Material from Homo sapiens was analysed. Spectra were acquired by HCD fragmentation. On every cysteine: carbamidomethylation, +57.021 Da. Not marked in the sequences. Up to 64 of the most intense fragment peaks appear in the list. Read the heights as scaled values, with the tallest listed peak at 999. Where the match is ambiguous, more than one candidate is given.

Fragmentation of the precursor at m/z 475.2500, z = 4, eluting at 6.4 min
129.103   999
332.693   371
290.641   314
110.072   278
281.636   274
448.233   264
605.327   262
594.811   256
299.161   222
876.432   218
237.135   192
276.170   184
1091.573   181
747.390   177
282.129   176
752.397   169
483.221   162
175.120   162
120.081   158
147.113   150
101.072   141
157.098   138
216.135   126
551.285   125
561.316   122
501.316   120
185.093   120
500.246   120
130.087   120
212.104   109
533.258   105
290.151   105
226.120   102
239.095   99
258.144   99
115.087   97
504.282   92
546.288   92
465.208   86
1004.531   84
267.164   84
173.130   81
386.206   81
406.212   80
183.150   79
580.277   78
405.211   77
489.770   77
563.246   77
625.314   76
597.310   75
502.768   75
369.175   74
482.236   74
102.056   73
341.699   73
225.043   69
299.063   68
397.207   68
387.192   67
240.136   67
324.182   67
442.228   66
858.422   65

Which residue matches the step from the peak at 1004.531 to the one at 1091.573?
The gap amounts to 87.042; the matching residue is serine (S) at residue mass 87.032.

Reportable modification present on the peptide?
None to report.

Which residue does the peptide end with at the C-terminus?
K = lysine.

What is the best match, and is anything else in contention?
QEKNPLPSKETIEQEK (98%)

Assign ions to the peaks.
129.103 (y1-H2O), 290.641 (b5-NH3(2+)), 594.811 (y10(2+)), 876.432 (y7), 1091.573 (y9), 747.390 (y6), 483.221 (b4-NH3), 147.113 (y1), 101.072 (a1), 185.093 (b3-NH3(2+)), 500.246 (b4), 130.087 (y1-NH3), 533.258 (y4), 290.151 (b5-H2O(2+)), 258.144 (y2-H2O), 546.288 (y9(2+)), 1004.531 (y8), 386.206 (b3), 580.277 (b5-NH3), 502.768 (y8(2+)), 369.175 (b3-NH3), 482.236 (b4-H2O), 102.056 (immonium E), 387.192 (y3-NH3), 442.228 (internal PSKE), 858.422 (y7-H2O)

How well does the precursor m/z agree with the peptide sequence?
m/z calculated: 475.2521. Resulting error: -4.4 ppm.

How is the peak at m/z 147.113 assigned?
Peak at m/z 147.113, assigned y1: the last residue (K), charge 1+.

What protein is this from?
Thymosin beta-4 (TMSB4X, P62328), residues 24 to 39.

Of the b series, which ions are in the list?
b3 and b4.